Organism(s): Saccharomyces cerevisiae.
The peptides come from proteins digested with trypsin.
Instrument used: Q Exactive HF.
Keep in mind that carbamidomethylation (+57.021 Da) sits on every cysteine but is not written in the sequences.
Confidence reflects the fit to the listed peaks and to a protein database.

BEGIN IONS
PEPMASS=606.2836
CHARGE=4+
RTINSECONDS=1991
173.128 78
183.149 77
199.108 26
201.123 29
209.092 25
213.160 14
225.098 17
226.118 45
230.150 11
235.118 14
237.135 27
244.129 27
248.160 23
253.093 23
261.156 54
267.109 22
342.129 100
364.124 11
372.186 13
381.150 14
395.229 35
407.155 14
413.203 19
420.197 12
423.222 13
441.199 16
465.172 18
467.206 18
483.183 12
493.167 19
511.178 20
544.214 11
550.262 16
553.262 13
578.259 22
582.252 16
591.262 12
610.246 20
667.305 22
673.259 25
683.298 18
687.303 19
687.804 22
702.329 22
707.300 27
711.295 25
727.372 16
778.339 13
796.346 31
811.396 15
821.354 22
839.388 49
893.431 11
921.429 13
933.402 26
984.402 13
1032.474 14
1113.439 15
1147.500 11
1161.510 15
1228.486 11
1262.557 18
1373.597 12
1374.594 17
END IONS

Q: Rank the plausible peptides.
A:
  KTVEEDHPIPEDVHENYENK	firm, 99%

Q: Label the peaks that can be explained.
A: b2 at 230.15, y2-NH3 at 244.13, y2 at 261.16, internal PED at 342.13, y3-H2O at 372.19, internal HEN at 381.15, internal ENY at 407.16, b7²⁺ at 420.20, internal PEDV at 441.20, y7²⁺ at 467.21, internal EEDH at 511.18, internal HENY at 544.21, y4 at 553.26, internal PEDVH at 578.26, y5 at 667.31, y11²⁺ at 687.30, y11²⁺ isotope at 687.80, b6 at 702.33, internal PEDVHE at 707.30, y6-H2O at 778.34, y6 at 796.35, a7 at 811.40, b7 at 839.39, y7 at 933.40, y8 at 1032.47, y9 at 1147.50, y11 at 1373.60, y11 isotope at 1374.59